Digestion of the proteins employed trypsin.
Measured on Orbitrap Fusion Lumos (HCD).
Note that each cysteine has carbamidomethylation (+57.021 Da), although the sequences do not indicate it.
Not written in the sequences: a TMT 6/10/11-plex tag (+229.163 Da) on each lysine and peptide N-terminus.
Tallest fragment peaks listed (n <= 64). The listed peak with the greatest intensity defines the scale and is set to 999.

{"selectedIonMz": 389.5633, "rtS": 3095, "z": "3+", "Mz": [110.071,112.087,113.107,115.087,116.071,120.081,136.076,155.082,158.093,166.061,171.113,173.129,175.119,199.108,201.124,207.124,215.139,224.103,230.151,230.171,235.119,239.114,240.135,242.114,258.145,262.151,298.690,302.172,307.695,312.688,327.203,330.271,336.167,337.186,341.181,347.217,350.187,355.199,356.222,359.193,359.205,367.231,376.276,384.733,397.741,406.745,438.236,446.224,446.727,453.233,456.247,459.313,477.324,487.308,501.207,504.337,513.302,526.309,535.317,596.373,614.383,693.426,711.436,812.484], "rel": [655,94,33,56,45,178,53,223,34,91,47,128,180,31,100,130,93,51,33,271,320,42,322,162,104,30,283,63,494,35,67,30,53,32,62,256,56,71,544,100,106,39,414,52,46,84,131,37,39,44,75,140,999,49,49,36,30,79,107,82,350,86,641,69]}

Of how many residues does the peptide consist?
Residues: 9.

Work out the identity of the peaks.
m/z 112.087: imm R-NH3
m/z 158.093: y1-NH3+
m/z 175.119: y1+
m/z 230.171: cleaved tag
m/z 262.151: y2+
m/z 341.181: y3-H2O+
m/z 359.205: y3+
m/z 438.236: y4-H2O+
m/z 456.247: y4+
m/z 535.317: y5-H2O+
m/z 596.373: b4-H2O+
m/z 614.383: b4+
m/z 693.426: b5-H2O+
m/z 711.436: b5+

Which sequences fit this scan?
SPVTPPPSR
Conf.: 98%

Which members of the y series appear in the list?
y1, y2, y3 and y4.